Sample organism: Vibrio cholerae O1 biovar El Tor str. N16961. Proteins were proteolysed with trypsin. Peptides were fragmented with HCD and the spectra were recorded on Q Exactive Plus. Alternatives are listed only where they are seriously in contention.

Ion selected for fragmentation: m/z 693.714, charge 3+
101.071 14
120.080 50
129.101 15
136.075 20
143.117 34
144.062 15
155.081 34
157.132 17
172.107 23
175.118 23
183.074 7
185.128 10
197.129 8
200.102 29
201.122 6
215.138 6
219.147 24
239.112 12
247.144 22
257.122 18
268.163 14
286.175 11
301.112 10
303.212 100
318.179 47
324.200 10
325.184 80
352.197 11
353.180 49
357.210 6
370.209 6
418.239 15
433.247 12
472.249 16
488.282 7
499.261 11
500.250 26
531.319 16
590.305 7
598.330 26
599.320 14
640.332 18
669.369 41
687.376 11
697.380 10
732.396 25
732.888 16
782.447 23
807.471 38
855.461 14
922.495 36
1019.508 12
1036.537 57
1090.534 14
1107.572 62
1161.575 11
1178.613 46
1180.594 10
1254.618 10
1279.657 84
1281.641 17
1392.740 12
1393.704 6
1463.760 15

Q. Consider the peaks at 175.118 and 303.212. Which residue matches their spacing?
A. That is a gap of 128.094, so it matches lysine (K) (residue mass 128.095).

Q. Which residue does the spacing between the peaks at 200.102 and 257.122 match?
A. The distance between the peaks is 57.020, which fits the residue mass of glycine (G), 57.021.

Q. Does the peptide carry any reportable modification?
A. No reportable modification.

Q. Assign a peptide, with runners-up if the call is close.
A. QAGIFVAITAANDIYIDKR, probability 99%

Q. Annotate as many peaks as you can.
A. 303.212 -> y2; 1279.657 -> y11; 1107.572 -> y9; 1036.537 -> y8; 120.080 -> Imm-F; 353.180 -> b4-NH3; 318.179 -> internal GIF; 1178.613 -> y10; 669.369 -> b7-H2O; 807.471 -> y6; 922.495 -> y7; 200.102 -> b2; 500.250 -> b5-NH3; 598.330 -> b6-H2O; 732.396 -> y13++; 219.147 -> internal FV-CO; 782.447 -> b8-H2O; 175.118 -> y1; 172.107 -> a2; 247.144 -> internal FV; 136.075 -> Imm-Y; 640.332 -> y11++; 257.122 -> b3; 157.132 -> internal AI-CO; 531.319 -> y4; 418.239 -> y3; 855.461 -> y15++; 101.071 -> a1; 268.163 -> internal AIT-H2O; 599.320 -> b6-NH3; 1392.740 -> y12; 1019.508 -> y8-NH3; 239.112 -> b3-H2O; 1161.575 -> y10-NH3; 687.376 -> b7; 286.175 -> internal AIT; 499.261 -> b5-H2O; 352.197 -> b4-H2O; 301.112 -> internal AND; 185.128 -> internal AI; 197.129 -> internal IT-H2O; 183.074 -> b2-NH3; 215.138 -> internal IT; 357.210 -> internal IDK; 370.209 -> b4